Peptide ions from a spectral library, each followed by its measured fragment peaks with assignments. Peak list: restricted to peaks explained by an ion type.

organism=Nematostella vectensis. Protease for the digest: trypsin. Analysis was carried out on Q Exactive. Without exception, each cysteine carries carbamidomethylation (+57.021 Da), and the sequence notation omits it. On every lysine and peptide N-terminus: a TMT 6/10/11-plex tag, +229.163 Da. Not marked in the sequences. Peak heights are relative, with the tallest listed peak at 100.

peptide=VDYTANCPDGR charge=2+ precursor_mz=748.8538
- {112.087, 6%} imm. R-NH3
- {133.043, 6%} imm. C(cam)
- {157.108, 2%} y1-H2O
- {158.092, 7%} y1-NH3
- {175.119, 13%} y1
- {213.086, 3%} PD internal
- {215.113, 5%} y2-NH3
- {230.170, 39%} cleaved tag
- {232.140, 100%} y2
- {270.107, 2%} PDG internal
- {275.080, 2%} NC internal
- {287.134, 3%} TAN internal
- {301.243, 15%} a1
- {329.238, 13%} b1
- {330.140, 2%} y3-NH3
- {373.117, 2%} CPD internal
- {427.192, 10%} y4-NH3
- {444.220, 6%} y4
- {444.265, 39%} b2
- {579.333, 3%} a3
- {587.223, 3%} y5-NH3
- {604.247, 4%} y5
- {607.327, 10%} b3
- {690.364, 3%} b4-H2O
- {701.265, 4%} y6-NH3
- {718.291, 2%} y6
- {779.411, 11%} b5
- {789.329, 5%} y7
- {865.459, 3%} a6
- {890.375, 6%} y8
- {893.454, 14%} b6
- {1053.435, 31%} y9
- {1151.438, 2%} y10-NH3
- {1168.466, 16%} y10
- {1248.541, 2%} b9-NH3
- {1265.564, 18%} b9
Confidence in the match: 99%

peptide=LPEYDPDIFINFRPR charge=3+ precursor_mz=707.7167
- {112.087, 8%} imm. R-NH3
- {120.081, 25%} imm. F
- {136.075, 20%} imm. Y
- {175.118, 16%} y1
- {185.091, 7%} DP-CO internal
- {199.107, 11%} PE-CO internal
- {213.086, 45%} DP internal
- {227.102, 25%} PE internal
- {230.169, 85%} cleaved tag
- {233.164, 11%} IF-CO internal
- {255.144, 5%} y2-NH3
- {261.158, 6%} IF internal
- {272.170, 22%} y2
- {279.096, 6%} YD internal
- {288.173, 3%} y4++
- {315.258, 37%} a1
- {326.170, 12%} PDI internal
- {328.113, 4%} DPD internal
- {343.253, 61%} b1
- {390.164, 5%} PEY internal
- {411.244, 3%} y3-NH3
- {428.272, 3%} y3
- {473.238, 5%} PDIF internal
- {505.191, 18%} PEYD internal
- {558.313, 5%} y4-NH3
- {569.347, 22%} b3
- {575.340, 4%} y4
- {672.355, 16%} y5-NH3
- {689.381, 16%} y5
- {717.269, 4%} PEYDPD internal
- {732.410, 10%} b4
- {785.438, 14%} y6-NH3
- {802.465, 16%} y6
- {847.436, 58%} b5
- {932.505, 17%} y7-NH3
- {949.533, 21%} y7
- {1045.593, 7%} y8-NH3
- {1059.516, 29%} b7
- {1062.617, 62%} y8
- {1160.617, 5%} y9-NH3
- {1172.595, 4%} b8
- {1177.639, 4%} y9
- {1257.676, 13%} y10-NH3
- {1274.695, 100%} y10
- {1778.878, 12%} y14
Confidence in the match: 99%

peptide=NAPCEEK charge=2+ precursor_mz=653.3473
- {133.041, 4%} imm. C(cam)
- {230.170, 99%} cleaved tag
- {258.088, 3%} PC internal
- {316.217, 12%} a1
- {344.212, 79%} b1
- {376.275, 36%} y1
- {387.130, 3%} PCE internal
- {387.254, 44%} a2
- {415.249, 66%} b2
- {446.224, 8%} y5++
- {487.304, 3%} y2-H2O
- {505.317, 22%} y2
- {512.300, 3%} b3
- {516.172, 3%} PCEE internal
- {616.347, 3%} y3-H2O
- {634.358, 13%} y3
- {644.340, 13%} p-H2O++
- {644.832, 32%} p-NH3++
- {672.330, 3%} b4
- {773.383, 4%} a5
- {794.388, 12%} y4
- {801.373, 12%} b5
- {873.431, 3%} y5-H2O
- {891.441, 100%} y5
- {902.420, 4%} a6
- {930.413, 11%} b6
- {962.478, 29%} y6
Confidence in the match: 99%

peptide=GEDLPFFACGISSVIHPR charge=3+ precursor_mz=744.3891
- {110.071, 14%} imm. H
- {120.080, 100%} imm. F
- {133.043, 16%} imm. C(cam)
- {143.117, 3%} GI-CO internal
- {171.112, 2%} GI internal
- {175.118, 9%} y1
- {190.064, 1%} CG-CO internal
- {191.117, 3%} FA-CO internal
- {201.122, 1%} IS internal
- {217.133, 6%} PF-CO internal
- {218.058, 7%} CG internal
- {219.112, 2%} FA internal
- {230.169, 4%} cleaved tag
- {232.074, 3%} AC internal
- {235.118, 2%} HP internal
- {245.127, 5%} PF internal
- {251.149, 2%} IH internal
- {255.144, 6%} y2-NH3
- {258.144, 1%} GIS internal
- {272.170, 28%} y2
- {274.138, 1%} SSV internal
- {289.095, 3%} ACG internal
- {331.142, 4%} CGI internal
- {392.200, 5%} y3-NH3
- {409.229, 13%} y3
- {416.231, 2%} b2
- {522.312, 9%} y4
- {531.259, 43%} b3
- {616.348, 2%} a4
- {621.380, 5%} y5
- {644.343, 71%} b4
- {708.412, 12%} y6
- {741.395, 27%} b5
- {777.435, 2%} y7-H2O
- {795.443, 39%} y7
- {860.467, 11%} a6
- {888.462, 57%} b6
- {908.528, 7%} y8
- {965.548, 22%} y9
- {1007.536, 5%} a7
- {1035.530, 15%} b7
- {1106.567, 9%} b8
- {1125.579, 15%} y10
- {1196.616, 10%} y11
- {1323.617, 4%} b10
- {1343.683, 3%} y12
Confidence in the match: 99%

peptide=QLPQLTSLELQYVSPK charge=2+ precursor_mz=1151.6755
- {101.071, 4%} imm. Q
- {136.075, 4%} imm. Y
- {226.118, 11%} PQ internal
- {230.170, 64%} cleaved tag
- {242.149, 4%} QL internal
- {330.165, 3%} SLE internal
- {330.233, 20%} a1
- {339.202, 7%} LPQ internal
- {358.228, 100%} b1
- {376.275, 28%} y1
- {440.249, 4%} PQLT internal
- {443.317, 19%} a2
- {471.312, 76%} b2
- {473.327, 92%} y2
- {542.349, 4%} y3-H2O
- {560.359, 48%} y3
- {659.427, 14%} y4
- {668.428, 4%} a4
- {696.422, 16%} b4
- {781.511, 4%} a5
- {809.505, 14%} b5
- {822.490, 13%} y5
- {892.543, 2%} b6-H2O
- {910.552, 10%} b6
- {933.525, 3%} y6-NH3
- {950.547, 7%} y6
- {979.576, 6%} b7-H2O
- {997.585, 6%} b7
- {1063.634, 6%} y7
- {1092.662, 6%} b8-H2O
- {1110.672, 5%} b8
- {1192.675, 4%} y8
- {1239.712, 11%} b9
- {1352.793, 5%} b10
- {1392.794, 3%} y10
- {1480.851, 5%} b11
- {1493.840, 3%} y11
- {1643.922, 3%} b12
Confidence in the match: 99%